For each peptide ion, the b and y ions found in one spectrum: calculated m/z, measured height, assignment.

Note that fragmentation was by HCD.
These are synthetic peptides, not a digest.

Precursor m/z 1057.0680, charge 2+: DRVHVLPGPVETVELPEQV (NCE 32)
246.145 (34) [y2+]
375.187 (3) [y3+]
472.240 (100) [y4+]
508.263 (6) [b4+]
535.809 (6) [b10++]
585.324 (17) [y5+]
600.330 (9) [b11++]
607.331 (26) [b5+]
650.854 (21) [b12++]
700.388 (6) [b13++]
720.415 (70) [b6+]
764.910 (41) [b14++]
817.468 (5) [b7+]
821.452 (10) [b15++]
934.499 (4) [b17++]
998.529 (4) [b18++]
1070.611 (6) [b10+]
1199.653 (4) [b11+]
1528.812 (10) [b14+]
1641.896 (5) [b15+]

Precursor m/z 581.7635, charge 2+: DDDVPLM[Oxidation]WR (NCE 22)
175.119 (1) [y1+]
231.061 (4) [b2+]
346.088 (55) [b3+]
359.689 (13) [y5++]
361.198 (3) [y2+]
409.223 (3) [y6++]
445.157 (21) [b4+]
466.737 (1) [y7++]
508.234 (2) [y3+]
542.209 (1) [b5+]
621.318 (2) [y4+]
718.370 (100) [y5+]
802.329 (1) [b7+]
817.439 (3) [y6+]
932.466 (3) [y7+]
988.408 (1) [b8+]

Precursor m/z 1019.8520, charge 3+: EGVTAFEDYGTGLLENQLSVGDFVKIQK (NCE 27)
147.113 (16) [y1+]
187.071 (47) [b2+]
275.171 (21) [y2+]
286.140 (28) [b3+]
387.187 (31) [b4+]
388.255 (23) [y3+]
458.225 (26) [b5+]
467.771 (7) [y8++]
516.350 (34) [y4+]
560.822 (9) [y10++]
605.293 (18) [b6+]
615.419 (7) [y5+]
738.414 (12) [y13++]
762.487 (17) [y6+]
802.936 (12) [y14++]
859.478 (20) [y15++]
934.536 (51) [y8+]
944.531 (24) [y17++]
995.054 (14) [y18++]
1023.565 (56) [y19++]
1033.604 (16) [y9+]
1105.097 (42) [y20++]
1120.636 (46) [y10+]
1162.610 (63) [y21++]
1227.132 (66) [y22++]
1233.720 (20) [y11+]
1300.666 (100) [y23++]
1336.184 (66) [y24++]
1386.708 (50) [y25++]
1604.864 (12) [y14+]

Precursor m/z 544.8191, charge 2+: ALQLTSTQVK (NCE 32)
147.113 (73) [y1+]
185.128 (57) [b2+]
246.181 (12) [y2+]
313.187 (53) [b3+]
475.287 (20) [y4+]
562.320 (37) [y5+]
663.367 (100) [y6+]
776.451 (89) [y7+]
904.510 (35) [y8+]

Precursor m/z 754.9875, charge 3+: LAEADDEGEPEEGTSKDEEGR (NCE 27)
175.119 (1) [y1+]
185.128 (67) [b2+]
232.140 (7) [y2+]
314.171 (34) [b3+]
361.183 (3) [y3+]
385.208 (13) [b4+]
410.693 (1) [y7++]
461.217 (2) [y8++]
489.728 (5) [y9++]
490.226 (8) [y4+]
500.235 (8) [b5+]
554.249 (6) [y10++]
605.253 (5) [y5+]
615.262 (4) [b6+]
618.771 (2) [y11++]
667.297 (100) [y12++]
731.818 (8) [y13++]
733.348 (3) [y6+]
744.305 (4) [b7+]
760.329 (62) [y14++]
801.326 (2) [b8+]
820.380 (4) [y7+]
824.850 (27) [y15++]
882.364 (37) [y16++]
921.427 (1) [y8+]
930.369 (4) [b9+]
939.877 (59) [y17++]
975.396 (67) [y18++]
978.449 (7) [y9+]
1039.917 (54) [y19++]
1075.436 (21) [y20++]
1107.491 (3) [y10+]
1333.587 (15) [y12+]
1519.651 (1) [y14+]

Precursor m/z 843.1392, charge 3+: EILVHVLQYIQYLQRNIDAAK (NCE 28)
147.113 (36) [y1+]
243.134 (23) [b2+]
289.187 (29) [y3+]
356.218 (23) [b3+]
592.345 (23) [b5+]
798.431 (29) [y13++]
862.460 (23) [y14++]
919.002 (65) [y15++]
968.536 (71) [y16++]
1028.585 (52) [y9+]
1037.066 (100) [y17++]
1062.602 (20) [b17++]
1086.600 (37) [y18++]
1143.142 (17) [y19++]
1191.152 (16) [b20++]

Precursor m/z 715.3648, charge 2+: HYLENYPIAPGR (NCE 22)
175.119 (4) [y1+]
301.130 (100) [b2+]
329.193 (47) [y3+]
400.230 (11) [y4+]
414.214 (15) [b3+]
543.256 (25) [b4+]
610.367 (55) [y6+]
646.835 (8) [y11++]
657.299 (11) [b5+]
773.430 (14) [y7+]
820.362 (33) [b6+]
887.473 (19) [y8+]
1016.516 (29) [y9+]
1030.499 (8) [b8+]
1101.536 (27) [b9+]
1129.600 (96) [y10+]
1292.663 (28) [y11+]

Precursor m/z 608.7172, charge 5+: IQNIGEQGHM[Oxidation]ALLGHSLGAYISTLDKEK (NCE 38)
147.113 (32) [y1+]
242.150 (80) [b2+]
276.155 (18) [y2+]
316.684 (3) [y5++]
356.193 (37) [b3+]
367.208 (7) [y6++]
404.250 (41) [y3+]
410.724 (9) [y7++]
467.266 (4) [y8++]
469.277 (5) [b4+]
519.277 (54) [y4+]
568.283 (6) [b16+++]
612.827 (6) [y11++]
632.361 (39) [y5+]
711.364 (6) [b13++]
733.409 (37) [y6+]
781.415 (10) [y14++]
803.406 (8) [b23+++]
808.404 (5) [b15++]
820.441 (100) [y7+]
851.920 (10) [b16++]
908.462 (10) [b17++]
933.525 (22) [y8+]
972.491 (6) [b19++]
1096.589 (10) [y9+]
1167.626 (6) [y10+]
1224.647 (16) [y11+]
1337.731 (5) [y12+]
1424.763 (7) [y13+]

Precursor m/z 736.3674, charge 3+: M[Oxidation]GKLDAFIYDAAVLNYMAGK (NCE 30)
136.075 (94) [imm(Y)]
147.113 (23) [y1+]
204.134 (20) [y2+]
275.171 (43) [y3+]
406.212 (12) [y4+]
446.733 (22) [b8++]
528.265 (17) [b9++]
561.270 (16) [b5+]
569.275 (29) [y5+]
585.779 (71) [b10++]
621.297 (44) [b11++]
632.307 (15) [b6+]
683.318 (57) [y6+]
779.376 (100) [b7+]
796.402 (94) [y7+]
892.460 (73) [b8+]
895.471 (37) [y8+]
901.445 (14) [b16++]
966.508 (45) [y9+]
1037.545 (23) [y10+]
1152.572 (26) [y11+]
1312.624 (14) [b12+]
1315.635 (17) [y12+]

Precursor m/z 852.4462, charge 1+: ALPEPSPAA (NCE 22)
185.128 (1) [b2+]
258.145 (7) [y3+]
282.181 (1) [b3+]
345.177 (1) [y4+]
442.230 (62) [y5+]
508.277 (1) [b5+]
571.272 (1) [y6+]
595.309 (11) [b6+]
668.325 (100) [y7+]
692.361 (1) [b7+]
763.398 (6) [b8+]
781.409 (1) [y8+]